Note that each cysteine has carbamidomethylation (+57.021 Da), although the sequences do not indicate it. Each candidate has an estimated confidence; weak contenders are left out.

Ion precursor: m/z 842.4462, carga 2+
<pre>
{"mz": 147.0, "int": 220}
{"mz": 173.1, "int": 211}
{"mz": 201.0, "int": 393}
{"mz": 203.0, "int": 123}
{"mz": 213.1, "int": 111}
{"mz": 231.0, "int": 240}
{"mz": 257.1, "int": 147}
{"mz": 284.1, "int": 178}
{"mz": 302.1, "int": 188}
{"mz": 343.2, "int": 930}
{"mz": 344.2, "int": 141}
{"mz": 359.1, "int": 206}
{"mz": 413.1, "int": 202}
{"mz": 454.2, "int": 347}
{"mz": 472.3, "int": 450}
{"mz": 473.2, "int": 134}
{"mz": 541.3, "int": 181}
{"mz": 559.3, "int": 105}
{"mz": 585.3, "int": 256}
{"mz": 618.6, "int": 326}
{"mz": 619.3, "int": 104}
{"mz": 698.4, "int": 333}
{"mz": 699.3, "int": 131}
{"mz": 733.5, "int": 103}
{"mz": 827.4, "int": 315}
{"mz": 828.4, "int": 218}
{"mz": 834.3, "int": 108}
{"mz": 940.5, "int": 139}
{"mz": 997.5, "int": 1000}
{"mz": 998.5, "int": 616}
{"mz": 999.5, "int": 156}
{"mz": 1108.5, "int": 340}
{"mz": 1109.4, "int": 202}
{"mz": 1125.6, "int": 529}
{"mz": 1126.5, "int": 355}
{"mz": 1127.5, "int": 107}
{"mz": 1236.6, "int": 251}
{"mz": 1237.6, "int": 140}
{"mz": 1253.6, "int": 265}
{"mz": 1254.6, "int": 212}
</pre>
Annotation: 147.0 (y1) | 343.2 (y3) | 472.3 (y4) | 585.3 (y5) | 698.4 (y6) | 827.4 (y7) | 940.5 (y8) | 997.5 (y9) | 1125.6 (y10) | 1253.6 (y11) | 201.0 (b2) | 302.1 (b3) | 559.3 (b5) | 454.2 (y4-H2O) | 1108.5 (y10-NH3) | 1236.6 (y11-NH3) | 733.5 (y13-H2O^2) | 284.1 (b3-H2O) | 413.1 (b4-H2O) | 541.3 (b5-H2O) | 173.1 (a2) | 834.3 (prec-NH3^2) | 473.2 (y4 isotope) | 699.3 (y6 isotope) | 998.5 (y9 isotope) | 1109.4 (y10-NH3 isotope) | 1126.5 (y10 isotope) | 1237.6 (y11-NH3 isotope) | 1254.6 (y11 isotope)
Interpretation: AETEQQGLELIEPVK [secure]
Modified residues: none
Chemical formula: C73H122N18O27
Calculated monoisotopic mass: 1682.8727 Da
Mass error: +3.1 ppm
Share of listed intensity explained: 82%
Cleavages seen: 12 of 14
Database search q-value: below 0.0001
Protein match: Putative competence-damage inducible protein (cinA, D6GU62)
Location: 228-242
Precursor neutral mass: 1682.878 Da

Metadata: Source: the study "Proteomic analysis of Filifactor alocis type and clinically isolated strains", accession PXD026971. Sample from Filifactor alocis. The sample: material: cells; medium: fastidious anaerobe agar; time: 3 days; extract: tryptic digest (PreOmics iST). The protease used was trypsin. Acquired on Orbitrap Fusion with HCD. Expect fragment mass errors of up to 0.5 m/z.